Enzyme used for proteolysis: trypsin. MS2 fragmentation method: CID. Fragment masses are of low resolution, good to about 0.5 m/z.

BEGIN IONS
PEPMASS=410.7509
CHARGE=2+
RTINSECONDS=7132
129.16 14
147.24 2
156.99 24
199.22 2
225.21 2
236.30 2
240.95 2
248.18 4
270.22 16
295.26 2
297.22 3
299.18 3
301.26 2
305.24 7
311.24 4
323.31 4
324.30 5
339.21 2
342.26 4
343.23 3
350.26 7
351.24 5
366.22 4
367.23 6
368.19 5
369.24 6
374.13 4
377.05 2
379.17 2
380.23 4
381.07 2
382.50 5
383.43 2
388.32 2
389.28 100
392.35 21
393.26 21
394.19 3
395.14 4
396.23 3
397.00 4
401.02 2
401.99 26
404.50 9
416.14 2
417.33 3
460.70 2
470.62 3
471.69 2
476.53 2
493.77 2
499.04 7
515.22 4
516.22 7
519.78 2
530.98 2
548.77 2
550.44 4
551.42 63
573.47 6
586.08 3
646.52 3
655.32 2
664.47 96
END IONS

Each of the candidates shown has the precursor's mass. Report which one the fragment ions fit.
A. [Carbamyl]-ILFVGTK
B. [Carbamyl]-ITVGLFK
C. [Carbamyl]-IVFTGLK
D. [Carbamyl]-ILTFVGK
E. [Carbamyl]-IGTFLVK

[Carbamyl]-ILFVGTK (A). In terms of matched b and y ions, the counts are 11 for A, 3 for B, 3 for C, 6 for D and 3 for E.

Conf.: probable
Annotation: 147.24 -> y(1), 248.18 -> y(2), 305.24 -> y(3), 404.50 -> y(4), 551.42 -> y(5), 664.47 -> y(6), 156.99 -> b(1), 270.22 -> b(2), 417.33 -> b(3), 573.47 -> b(5), 389.28 -> a(3), 129.16 -> a(1) or y(1)-H2O, 401.99 -> precursor-H2O++